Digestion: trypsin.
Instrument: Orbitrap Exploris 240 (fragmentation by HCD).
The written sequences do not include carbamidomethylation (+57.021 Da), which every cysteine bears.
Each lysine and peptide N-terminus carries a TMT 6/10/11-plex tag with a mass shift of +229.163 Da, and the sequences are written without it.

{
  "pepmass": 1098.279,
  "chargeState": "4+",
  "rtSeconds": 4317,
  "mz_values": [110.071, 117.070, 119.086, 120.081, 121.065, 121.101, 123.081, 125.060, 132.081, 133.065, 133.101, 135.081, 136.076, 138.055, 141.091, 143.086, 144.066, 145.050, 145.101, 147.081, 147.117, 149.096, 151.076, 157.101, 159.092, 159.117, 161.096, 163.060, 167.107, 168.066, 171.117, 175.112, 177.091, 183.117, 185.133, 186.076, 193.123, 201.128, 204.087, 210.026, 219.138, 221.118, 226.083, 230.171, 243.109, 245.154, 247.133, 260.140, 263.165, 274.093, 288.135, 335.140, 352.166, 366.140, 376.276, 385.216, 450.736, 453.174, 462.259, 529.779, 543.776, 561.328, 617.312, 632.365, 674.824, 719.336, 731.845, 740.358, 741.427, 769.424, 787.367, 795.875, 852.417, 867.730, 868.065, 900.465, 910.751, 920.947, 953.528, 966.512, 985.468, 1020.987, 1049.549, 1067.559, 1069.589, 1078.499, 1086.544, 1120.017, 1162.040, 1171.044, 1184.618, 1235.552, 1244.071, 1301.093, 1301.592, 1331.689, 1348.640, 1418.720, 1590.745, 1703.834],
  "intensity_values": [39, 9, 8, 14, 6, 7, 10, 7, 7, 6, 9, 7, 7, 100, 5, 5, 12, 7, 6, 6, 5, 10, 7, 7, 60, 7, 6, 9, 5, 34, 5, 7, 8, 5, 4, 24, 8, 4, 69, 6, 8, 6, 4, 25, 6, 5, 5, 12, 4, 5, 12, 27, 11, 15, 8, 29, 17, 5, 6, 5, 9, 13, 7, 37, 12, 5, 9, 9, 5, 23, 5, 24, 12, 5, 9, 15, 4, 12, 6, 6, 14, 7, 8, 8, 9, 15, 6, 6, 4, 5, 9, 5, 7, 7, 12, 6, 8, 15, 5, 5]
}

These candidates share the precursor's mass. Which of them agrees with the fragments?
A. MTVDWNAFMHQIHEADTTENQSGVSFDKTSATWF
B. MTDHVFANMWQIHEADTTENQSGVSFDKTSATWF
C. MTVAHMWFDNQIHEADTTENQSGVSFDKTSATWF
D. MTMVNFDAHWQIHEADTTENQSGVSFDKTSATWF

Option C, MTVAHMWFDNQIHEADTTENQSGVSFDKTSATWF. The number of matched b and y ions is 20 for A, 19 for B, 30 for C and 19 for D.

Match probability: 99%
Ions assigned: 352.17 [y2], 1069.59 [y7], 1184.62 [y8], 1331.69 [y9], 1418.72 [y10], 462.26 [b2], 561.33 [b3], 632.37 [b4], 769.42 [b5], 385.22 [b5^2+], 900.47 [b6], 450.74 [b6^2+], 1086.54 [b7], 543.78 [b7^2+], 617.31 [b8^2+], 1348.64 [b9], 674.82 [b9^2+], 731.85 [b10^2+], 1590.75 [b11], 795.88 [b11^2+], 1703.83 [b12], 852.42 [b12^2+], 920.95 [b13^2+], 985.47 [b14^2+], 1020.99 [b15^2+], 1078.50 [b16^2+], 719.34 [b16^3+], 1244.07 [b19^2+], 1301.09 [b20^2+], 867.73 [b20^3+], 787.37 [b11-NH3^2+], 1120.02 [b17-H2O^2+], 1171.04 [b18-NH3^2+], 1235.55 [b19-NH3^2+], 741.43 [a5], 243.11 [internal NQ], 260.14 [internal TW-CO], 288.14 [internal TW], 453.17 [internal HEAD], 110.07 [imm H], 120.08 [imm F], 159.09 [imm W], 230.17 [whole tag], 868.07 [b20^3+ 13C], 1301.59 [b20^2+ 13C]